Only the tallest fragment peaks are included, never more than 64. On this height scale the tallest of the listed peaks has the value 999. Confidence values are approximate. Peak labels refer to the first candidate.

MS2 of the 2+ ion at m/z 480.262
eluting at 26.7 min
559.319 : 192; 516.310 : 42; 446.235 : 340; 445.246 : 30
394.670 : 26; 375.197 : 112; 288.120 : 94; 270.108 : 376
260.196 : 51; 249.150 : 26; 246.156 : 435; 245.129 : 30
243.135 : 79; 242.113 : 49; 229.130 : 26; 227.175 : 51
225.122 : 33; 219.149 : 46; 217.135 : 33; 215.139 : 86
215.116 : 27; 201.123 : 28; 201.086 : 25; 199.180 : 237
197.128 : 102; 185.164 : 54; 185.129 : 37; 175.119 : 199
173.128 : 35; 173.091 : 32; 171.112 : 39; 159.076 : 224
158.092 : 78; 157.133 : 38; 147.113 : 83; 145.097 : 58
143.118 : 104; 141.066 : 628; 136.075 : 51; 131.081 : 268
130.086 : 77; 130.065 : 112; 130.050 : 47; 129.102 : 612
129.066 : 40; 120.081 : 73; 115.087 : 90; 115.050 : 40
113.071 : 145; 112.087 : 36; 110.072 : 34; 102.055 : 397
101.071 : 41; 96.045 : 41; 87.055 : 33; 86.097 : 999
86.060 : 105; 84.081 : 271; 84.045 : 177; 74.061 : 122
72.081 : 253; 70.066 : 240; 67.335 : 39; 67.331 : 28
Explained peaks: 74.06 [imm T], 84.05 [imm E-H2O], 86.10 [imm L/I], 102.06 [imm E], 112.09 [imm R-NH3], 131.08 [a2], 141.07 [b2-H2O], 157.13 [internal-IA-CO], 158.09 [y1-NH3], 159.08 [b2], 173.09 [internal-AE-CO], 175.12 [y1], 185.13 [internal-IA], 199.18 [internal-LI-CO], 201.09 [internal-AE], 215.14 [internal-EL-CO], 225.12 [internal-EL-H2O], 227.18 [internal-LI], 229.13 [y2-NH3], 243.14 [internal-EL], 246.16 [y2], 270.11 [b3-H2O], 288.12 [b3], 375.20 [y3], 446.24 [y4], 559.32 [y5]
Hits:
#1 GTELIAEAR: very strong, 99%
PTMs: none
Monoisotopic mass: 958.5084 Da
Share of listed intensity explained: 62%
Bond coverage: 7 of 8
Source protein: Acid sugar phosphatase (BG04_1969, A0A0B6AI19)
Position in protein: 18-26

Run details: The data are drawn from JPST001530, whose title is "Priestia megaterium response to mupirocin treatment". Source organism: Priestia megaterium NBRC 15308 = ATCC 14581. Experimental condition: strain: NBRC 15308 (ATCC 14581). Protease: trypsin. Spectra were acquired on Q Exactive.